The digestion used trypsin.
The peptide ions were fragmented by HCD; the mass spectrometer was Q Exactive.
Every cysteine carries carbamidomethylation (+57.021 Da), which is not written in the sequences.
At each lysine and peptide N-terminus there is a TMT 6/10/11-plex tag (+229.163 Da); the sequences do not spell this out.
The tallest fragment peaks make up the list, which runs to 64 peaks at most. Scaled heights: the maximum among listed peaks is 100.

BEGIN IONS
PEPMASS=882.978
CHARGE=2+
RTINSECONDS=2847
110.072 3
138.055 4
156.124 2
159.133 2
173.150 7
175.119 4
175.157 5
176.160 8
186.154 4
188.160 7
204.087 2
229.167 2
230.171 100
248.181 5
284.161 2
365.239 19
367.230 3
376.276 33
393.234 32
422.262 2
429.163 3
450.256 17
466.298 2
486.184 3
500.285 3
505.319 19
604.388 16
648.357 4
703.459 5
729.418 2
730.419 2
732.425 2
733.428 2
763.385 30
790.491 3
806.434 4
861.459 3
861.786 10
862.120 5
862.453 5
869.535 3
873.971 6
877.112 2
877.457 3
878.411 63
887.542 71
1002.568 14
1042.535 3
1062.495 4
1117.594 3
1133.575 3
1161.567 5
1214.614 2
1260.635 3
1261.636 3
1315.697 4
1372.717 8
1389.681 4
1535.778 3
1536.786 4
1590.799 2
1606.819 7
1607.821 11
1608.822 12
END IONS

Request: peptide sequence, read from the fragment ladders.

Since the precursor at m/z 882.978 has charge 2+, its neutral mass is 1763.941 Da.

Take water plus a proton (19.018) as the start and read the y series from the C-terminus:
y1 376.276: +357.258 = K(+229.16)
y2 505.319: +129.043 = E
y3 604.388: +99.069 = V
y4 703.459: +99.071 = V
y5 790.491: +87.032 = S
y6 887.542: +97.051 = P
y7 1002.568: +115.026 = D
y8 1117.594: +115.026 = D
y10 1315.697: +198.103 = a mass that would fit P + T
y11 1372.717: +57.020 = G
What is left from the last y ion to MH+: 392.23 = Y with the terminal +229.16

In the b series, reading runs from the N-terminus and begins at a proton (1.007):
b1 393.234: +392.227 = Y with the terminal +229.16
b2 450.256: +57.022 = G
b4 648.357: +198.101 = a mass that would fit P + T
b5 763.385: +115.028 = D
b6 878.411: +115.026 = D
b8 1062.495: +184.084 = a mass that would fit P + S
b9 1161.567: +99.072 = V
b10 1260.635: +99.068 = V
b11 1389.681: +129.046 = E
The last b ion falls 357.26 short of MH+ minus water, which corresponds to K(+229.16)

What the steps support is YG<gap 198.101>DDPSVVEK; they leave the rest open.

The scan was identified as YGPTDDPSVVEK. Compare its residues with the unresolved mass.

Gap 198.101 -> PT (198.100)
The peptide's calculated mass is 1763.935 Da.

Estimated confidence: very high
Labelled peaks: 230.171: intact tag; 284.161: internal-PSV; 365.239: a1; 376.276: y1; 393.234: b1; 422.262: a2; 429.163: internal-PTDD; 450.256: b2; 505.319: y2; 604.388: y3; 648.357: b4; 703.459: y4; 763.385: b5; 790.491: y5; 869.535: y6-H2O; 873.971: precursor-H2O 2+; 878.411: b6; 887.542: y6; 1002.568: y7; 1062.495: b8; 1117.594: y8; 1133.575: a9; 1161.567: b9; 1260.635: b10; 1261.636: b10 iso1; 1315.697: y10; 1372.717: y11; 1389.681: b11